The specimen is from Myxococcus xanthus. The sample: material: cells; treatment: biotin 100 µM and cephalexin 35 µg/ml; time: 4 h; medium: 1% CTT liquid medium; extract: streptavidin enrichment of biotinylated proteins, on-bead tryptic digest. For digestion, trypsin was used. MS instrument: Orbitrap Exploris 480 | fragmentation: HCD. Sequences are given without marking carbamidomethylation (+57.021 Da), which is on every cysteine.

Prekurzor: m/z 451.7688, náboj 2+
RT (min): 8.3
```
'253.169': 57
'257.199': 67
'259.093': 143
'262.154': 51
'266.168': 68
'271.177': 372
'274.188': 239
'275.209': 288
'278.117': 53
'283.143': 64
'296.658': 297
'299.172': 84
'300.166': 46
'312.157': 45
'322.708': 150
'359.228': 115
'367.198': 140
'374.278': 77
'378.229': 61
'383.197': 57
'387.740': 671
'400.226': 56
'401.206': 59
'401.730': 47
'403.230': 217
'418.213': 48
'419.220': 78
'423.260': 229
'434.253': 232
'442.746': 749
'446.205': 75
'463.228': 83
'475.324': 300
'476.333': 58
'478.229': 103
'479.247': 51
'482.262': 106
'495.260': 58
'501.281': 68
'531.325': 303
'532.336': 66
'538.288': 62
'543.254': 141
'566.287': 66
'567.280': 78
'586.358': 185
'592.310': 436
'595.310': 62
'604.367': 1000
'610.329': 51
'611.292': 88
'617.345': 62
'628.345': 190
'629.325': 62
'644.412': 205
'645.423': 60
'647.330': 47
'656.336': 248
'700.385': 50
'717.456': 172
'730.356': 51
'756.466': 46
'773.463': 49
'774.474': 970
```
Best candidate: GAGIETVKK
Reliability: 99%
Modified residues: none
Molecular formula: C39H71N11O13
Calculated monoisotopic mass: 901.5233 Da
Precursor mass error: -0.3 ppm
Intensity explained: 44%
Backbone bonds with an ion: 7 of 8
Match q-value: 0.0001
Source protein: Small ribosomal subunit protein uS3 (rpsC, Q1D769)
Location: 80-88
Taxon: Myxococcus xanthus
Residues the ladder does not order: none
Ion assignments:
| m/z | ion |
|---|---|
| 257.199 | y2-H2O+ |
| 271.177 | a4+ |
| 275.209 | y2+ |
| 299.172 | b4+ |
| 359.228 | y6++ |
| 374.278 | y3+ |
| 387.740 | y7++ |
| 401.206 | GIET internal |
| 423.260 | y8++ |
| 475.324 | y4+ |
| 586.358 | y5-H2O+ |
| 604.367 | y5+ |
| 717.456 | y6+ |
| 756.466 | y7-H2O+ |
| 774.474 | y7+ |